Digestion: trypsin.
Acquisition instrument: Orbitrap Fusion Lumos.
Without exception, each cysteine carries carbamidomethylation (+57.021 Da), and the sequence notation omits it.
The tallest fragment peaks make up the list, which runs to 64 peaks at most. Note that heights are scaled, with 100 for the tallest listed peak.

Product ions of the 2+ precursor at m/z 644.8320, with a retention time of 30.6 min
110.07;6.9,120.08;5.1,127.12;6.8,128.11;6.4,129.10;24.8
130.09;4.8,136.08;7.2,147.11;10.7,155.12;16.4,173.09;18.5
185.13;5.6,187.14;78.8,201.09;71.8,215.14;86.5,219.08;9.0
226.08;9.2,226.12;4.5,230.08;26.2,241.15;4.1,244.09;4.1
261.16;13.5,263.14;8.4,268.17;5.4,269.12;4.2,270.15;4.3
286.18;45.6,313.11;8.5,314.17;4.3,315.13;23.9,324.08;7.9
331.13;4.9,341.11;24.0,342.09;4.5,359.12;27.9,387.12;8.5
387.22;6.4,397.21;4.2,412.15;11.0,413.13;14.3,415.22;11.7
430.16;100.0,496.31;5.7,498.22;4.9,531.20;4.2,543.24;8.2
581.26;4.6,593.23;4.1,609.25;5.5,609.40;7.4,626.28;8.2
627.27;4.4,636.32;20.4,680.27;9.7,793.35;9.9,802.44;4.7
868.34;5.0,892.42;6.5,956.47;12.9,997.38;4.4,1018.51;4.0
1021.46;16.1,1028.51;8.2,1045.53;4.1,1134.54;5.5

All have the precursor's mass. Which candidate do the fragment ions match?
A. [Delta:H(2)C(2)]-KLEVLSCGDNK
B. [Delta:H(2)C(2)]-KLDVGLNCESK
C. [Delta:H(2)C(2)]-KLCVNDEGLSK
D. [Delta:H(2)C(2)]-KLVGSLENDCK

[Delta:H(2)C(2)]-KLEVLSCGDNK, option A. The counts of b and y ions that match are 12 for A, 4 for B, 4 for C and 4 for D.

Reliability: probable
Fragment annotation: y1-H2O 129.10 | precursor-NH3(2+) 636.32 | b1 155.12 | y9 1021.46 | y2 261.16 | y1 147.11 | y7 793.35 | y6 680.27 | b9 1028.51 | b5 609.40 | a1 127.12 | y8 892.42 | b4 496.31 | y10 1134.54 | y1-NH3 130.09 | y5 593.23